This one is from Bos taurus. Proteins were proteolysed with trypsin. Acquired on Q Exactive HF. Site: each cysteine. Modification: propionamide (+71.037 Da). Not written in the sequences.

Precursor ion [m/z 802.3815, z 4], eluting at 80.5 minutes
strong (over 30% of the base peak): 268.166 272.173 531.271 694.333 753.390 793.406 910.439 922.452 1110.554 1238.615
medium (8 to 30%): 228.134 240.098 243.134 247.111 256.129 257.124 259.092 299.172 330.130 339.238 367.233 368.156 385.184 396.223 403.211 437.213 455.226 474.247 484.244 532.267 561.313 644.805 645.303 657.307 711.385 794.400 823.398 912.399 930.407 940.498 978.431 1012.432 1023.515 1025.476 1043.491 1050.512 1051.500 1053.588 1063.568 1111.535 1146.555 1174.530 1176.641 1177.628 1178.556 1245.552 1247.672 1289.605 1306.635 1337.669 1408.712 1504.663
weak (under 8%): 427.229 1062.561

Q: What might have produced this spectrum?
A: VAEDLESEGLMAEEVQAVQQQEVYGAMPR (secure)

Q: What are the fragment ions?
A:
int. VQ	228.13
int. LE	243.13
int. QQ	257.12
int. EE	259.09
y2	272.17
int. VQA	299.17
int. AEE	330.13
int. QQQ	385.18
y3	403.21
int. QAVQ	427.23
y4	474.25
y5	531.27
y11-18(2+)	644.81
y11-17(2+)	645.30
b6	657.31
y6	694.33
y7	793.41
b9-18	912.40
y8	922.45
b9	930.41
b10-18	1025.48
b10	1043.49
y9	1050.51
b11	1174.53
y10	1178.56
b12	1245.55
y11-17	1289.61
y11	1306.64
Probably co-isolated: VPAVQSLSFDWISR (2+, m/z 802.92): b3 268.17, b4 367.23, y4 561.31, y7 910.44, y9 1110.55, y10 1238.62